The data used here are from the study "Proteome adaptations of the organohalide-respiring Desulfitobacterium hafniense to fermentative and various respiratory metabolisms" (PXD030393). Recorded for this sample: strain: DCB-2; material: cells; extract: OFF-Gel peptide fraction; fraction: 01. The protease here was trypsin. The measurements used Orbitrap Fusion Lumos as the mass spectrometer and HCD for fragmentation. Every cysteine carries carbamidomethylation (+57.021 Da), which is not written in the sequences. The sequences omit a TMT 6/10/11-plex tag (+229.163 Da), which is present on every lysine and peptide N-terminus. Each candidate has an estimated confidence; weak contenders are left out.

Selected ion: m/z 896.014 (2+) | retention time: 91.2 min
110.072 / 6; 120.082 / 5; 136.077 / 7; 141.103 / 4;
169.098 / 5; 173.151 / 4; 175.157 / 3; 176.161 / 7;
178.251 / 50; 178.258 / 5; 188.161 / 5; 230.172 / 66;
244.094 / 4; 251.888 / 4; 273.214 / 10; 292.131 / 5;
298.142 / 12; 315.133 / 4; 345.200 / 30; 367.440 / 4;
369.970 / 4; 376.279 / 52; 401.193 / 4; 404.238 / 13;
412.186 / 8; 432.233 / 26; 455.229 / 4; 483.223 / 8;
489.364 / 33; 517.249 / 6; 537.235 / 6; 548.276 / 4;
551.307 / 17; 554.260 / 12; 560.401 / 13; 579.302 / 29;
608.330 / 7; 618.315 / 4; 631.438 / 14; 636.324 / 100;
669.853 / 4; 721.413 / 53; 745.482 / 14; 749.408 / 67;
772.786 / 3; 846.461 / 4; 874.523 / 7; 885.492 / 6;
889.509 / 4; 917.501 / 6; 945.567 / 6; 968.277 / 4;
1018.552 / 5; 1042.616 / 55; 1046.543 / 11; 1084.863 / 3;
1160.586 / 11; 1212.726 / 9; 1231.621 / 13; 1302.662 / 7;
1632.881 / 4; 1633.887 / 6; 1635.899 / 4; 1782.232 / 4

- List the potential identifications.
  DSFGLPAENAAIK
Certainty: 99%
Alternative assignments: none

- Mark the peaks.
  376.279	y1
489.364	y2
560.401	y3
631.438	y4
745.482	y5
874.523	y6
945.567	y7
1042.616	y8
1212.726	y10
345.200	b1
432.233	b2
579.302	b3
636.324	b4
749.408	b5
846.461	b6
917.501	b7
1046.543	b8
1160.586	b9
1231.621	b10
1302.662	b11
618.315	b4-H2O
404.238	a2
551.307	a3
608.330	a4
721.413	a5
889.509	a7
1018.552	a8
141.103	internal-PA-CO
169.098	internal-PA
244.094	internal-EN
292.131	internal-SFG
298.142	internal-PAE
315.133	internal-AEN
412.186	internal-PAEN
483.223	internal-PAENA
554.260	internal-PAENAA
120.082	immonium F
230.172	cleaved tag

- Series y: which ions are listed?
  y1, y2, y3, y4, y5, y6, y7, y8 and y10.

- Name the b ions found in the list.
  b1, b2, b3, b4, b5, b6, b7, b8, b9, b10 and b11.